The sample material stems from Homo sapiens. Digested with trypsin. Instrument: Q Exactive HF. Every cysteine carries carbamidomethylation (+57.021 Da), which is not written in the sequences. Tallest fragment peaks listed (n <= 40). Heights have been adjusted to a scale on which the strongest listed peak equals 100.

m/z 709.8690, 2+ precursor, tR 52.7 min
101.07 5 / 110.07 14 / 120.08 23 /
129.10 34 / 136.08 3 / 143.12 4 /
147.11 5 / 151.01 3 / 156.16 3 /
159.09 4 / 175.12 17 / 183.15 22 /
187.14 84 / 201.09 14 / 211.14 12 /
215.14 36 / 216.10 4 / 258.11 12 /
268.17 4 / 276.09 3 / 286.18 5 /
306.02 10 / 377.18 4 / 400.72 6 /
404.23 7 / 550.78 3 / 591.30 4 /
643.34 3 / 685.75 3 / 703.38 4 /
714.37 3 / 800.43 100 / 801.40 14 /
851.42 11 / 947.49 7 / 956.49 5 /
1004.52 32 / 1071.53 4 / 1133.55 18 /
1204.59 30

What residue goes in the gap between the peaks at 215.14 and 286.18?
The separation is 71.04, consistent with alanine (A) at residue mass 71.04.

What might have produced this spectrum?
1) TLAEGFPGLEAASR	0.99

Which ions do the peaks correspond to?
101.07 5 ? / 110.07 14 ? / 120.08 23 immonium F /
129.10 34 ? / 136.08 3 ? / 143.12 4 ? /
147.11 5 ? / 151.01 3 ? / 156.16 3 ? /
159.09 4 ? / 175.12 17 y1 / 183.15 22 ? /
187.14 84 a2 / 201.09 14 AE internal / 211.14 12 ? /
215.14 36 b2 / 216.10 4 ? / 258.11 12 AEG internal /
268.17 4 b3-H2O / 276.09 3 ? / 286.18 5 b3 /
306.02 10 ? / 377.18 4 ? / 400.72 6 y8(2+) /
404.23 7 y4 / 550.78 3 ? / 591.30 4 ? /
643.34 3 ? / 685.75 3 ? / 703.38 4 y7 /
714.37 3 ? / 800.43 100 y8 / 801.40 14 ? /
851.42 11 ? / 947.49 7 y9 / 956.49 5 ? /
1004.52 32 y10 / 1071.53 4 ? / 1133.55 18 y11 /
1204.59 30 y12

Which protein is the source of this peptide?
Prominin-2 (PROM2, Q8N271), residues 386 to 399.